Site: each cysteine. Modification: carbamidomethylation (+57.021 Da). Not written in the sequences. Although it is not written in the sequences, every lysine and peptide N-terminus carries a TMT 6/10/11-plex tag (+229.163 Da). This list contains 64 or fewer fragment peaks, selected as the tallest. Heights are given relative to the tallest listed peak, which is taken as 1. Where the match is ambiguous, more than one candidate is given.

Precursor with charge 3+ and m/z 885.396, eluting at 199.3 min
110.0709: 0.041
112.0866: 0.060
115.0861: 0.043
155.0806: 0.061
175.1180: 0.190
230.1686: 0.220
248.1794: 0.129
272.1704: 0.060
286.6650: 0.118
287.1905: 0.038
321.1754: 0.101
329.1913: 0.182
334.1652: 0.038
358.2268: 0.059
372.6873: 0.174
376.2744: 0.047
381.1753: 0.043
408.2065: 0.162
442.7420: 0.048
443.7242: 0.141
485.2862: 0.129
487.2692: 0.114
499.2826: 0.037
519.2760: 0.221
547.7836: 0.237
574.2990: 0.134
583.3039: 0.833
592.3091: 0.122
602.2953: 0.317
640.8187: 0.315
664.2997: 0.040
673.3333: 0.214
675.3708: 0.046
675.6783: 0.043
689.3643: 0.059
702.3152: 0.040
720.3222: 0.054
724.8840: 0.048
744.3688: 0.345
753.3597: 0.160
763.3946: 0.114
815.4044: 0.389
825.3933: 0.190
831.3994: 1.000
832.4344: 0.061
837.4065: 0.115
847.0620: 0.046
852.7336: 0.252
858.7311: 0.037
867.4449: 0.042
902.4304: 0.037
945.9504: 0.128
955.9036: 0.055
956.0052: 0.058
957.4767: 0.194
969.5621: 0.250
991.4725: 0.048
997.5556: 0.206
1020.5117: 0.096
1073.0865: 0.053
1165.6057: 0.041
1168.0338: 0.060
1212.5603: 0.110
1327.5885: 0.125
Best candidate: GAEDAAAAAM[+15.9949]GDDAGPGIES[+79.9663]SRGPR (70%); or GAEDAAAAAM[+15.9949]GDDAGPGIESS[+79.9663]RGPR (30%)
The doubt is over which residue is modified.
From protein: Dynein axonemal intermediate chain 4 (BOP5, Q5XPS1)
Protein positions: 161-185
Taxon: Chlamydomonas reinhardtii
Precursor neutral mass: 2653.166 Da
Interpreted peaks under the best match: 175.1180 [y1] | 272.1704 [y2] | 329.1913 [y3] | 286.6650 [y5^2] | 955.9036 [y19^2] | 287.1905 [b1] | 358.2268 [b2] | 487.2692 [b3] | 602.2953 [b4] | 673.3333 [b5] | 744.3688 [b6] | 815.4044 [b7] | 957.4767 [b9] | 321.1754 [y6-H3PO4^2] | 519.2760 [y10-H3PO4^2] | 547.7836 [y11-H3PO4^2] | 1165.6057 [y12-H3PO4] | 583.3039 [y12-H3PO4^2] | 640.8187 [y13-H3PO4^2] | 1212.5603 [b12-CH4SO] | 574.2990 [a4] | 852.7336 [precursor-H3PO4^3] | 1327.5885 [precursor^2] | 155.0806 [internal GP] | 112.0866 [R-NH3 immonium] | 230.1686 [tag ion]

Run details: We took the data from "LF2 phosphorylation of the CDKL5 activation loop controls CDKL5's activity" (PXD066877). Sample source (organism): Chlamydomonas reinhardtii. The sample: method: TMT 6-plex, Q Exactive Plus. The peptides result from digestion with trypsin. Peptide fragmentation: HCD.